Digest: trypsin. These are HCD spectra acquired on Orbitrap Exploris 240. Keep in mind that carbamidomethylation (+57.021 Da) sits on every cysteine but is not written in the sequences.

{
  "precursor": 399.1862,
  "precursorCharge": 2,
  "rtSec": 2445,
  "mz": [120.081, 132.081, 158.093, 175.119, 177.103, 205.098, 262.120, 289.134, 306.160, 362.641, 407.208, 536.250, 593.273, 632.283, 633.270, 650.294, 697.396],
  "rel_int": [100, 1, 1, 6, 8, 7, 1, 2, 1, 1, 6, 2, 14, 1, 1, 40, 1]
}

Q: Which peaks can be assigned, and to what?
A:
ion	m/z
y1+	175.119
y2+	306.160
y3+	407.208
y4+	536.250
y5+	593.273
y6+	650.294
b2+	205.098
b3+	262.120
y1-NH3+	158.093
y2-NH3+	289.134
y6-H2O+	632.283
y6-NH3+	633.270
a2+	177.103
F immonium	120.081

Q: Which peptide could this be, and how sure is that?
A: FGGETMR (0.99)

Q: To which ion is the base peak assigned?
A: Identity of m/z 120.081: F immonium - the immonium ion of phenylalanine.